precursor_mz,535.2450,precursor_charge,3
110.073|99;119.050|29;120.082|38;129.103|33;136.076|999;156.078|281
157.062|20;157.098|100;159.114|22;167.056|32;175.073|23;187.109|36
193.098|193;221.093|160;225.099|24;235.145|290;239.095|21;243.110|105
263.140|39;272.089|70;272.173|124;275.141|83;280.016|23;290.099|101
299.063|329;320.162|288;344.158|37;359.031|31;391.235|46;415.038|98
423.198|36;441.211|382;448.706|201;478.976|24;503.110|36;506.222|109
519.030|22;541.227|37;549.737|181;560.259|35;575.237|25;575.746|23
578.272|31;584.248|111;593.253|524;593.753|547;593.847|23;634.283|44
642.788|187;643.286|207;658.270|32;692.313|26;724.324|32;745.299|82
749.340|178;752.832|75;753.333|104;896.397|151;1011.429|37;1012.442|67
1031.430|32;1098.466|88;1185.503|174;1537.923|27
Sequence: VGYVSSDFGNHPTSH (99%)
Mass error: +4.3 ppm
Share of listed intensity explained: 82%
Protein's organism: Homo sapiens
Measured neutral mass: 1602.713 Da
Order not fixed by the main ion series: none
What each peak is: 110.073: imm H, 120.082: imm F, 129.103: a2, 136.076: imm Y, 156.078: y1, 157.062: internal SS-H2O, 157.098: b2, 159.114: internal VS-CO, 175.073: internal SS, 187.109: internal VS, 193.098: internal GY-CO, 221.093: internal GY, 225.099: y2-H2O, 235.145: internal YV-CO, 243.110: y2, 263.140: internal YV, 272.089: internal SSD-H2O, 290.099: internal SSD, 320.162: b3, 344.158: y3, 423.198: y4-H2O, 441.211: y4, 448.706: y8++, 506.222: y9++, 541.227: y10-NH3++, 549.737: y10++, 560.259: y5-H2O, 578.272: y5, 584.248: y11-H2O++, 593.253: y11++, 593.753: y11++ 13C, 642.788: y12++, 643.286: y12++ 13C, 692.313: y6, 724.324: y13++, 749.340: y7, 752.832: y14++, 753.333: y14++ 13C, 1011.429: y9, 1098.466: y10, 1185.503: y11

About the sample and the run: Sampled organism(s): Homo sapiens. Tandem mass spectra were obtained by HCD.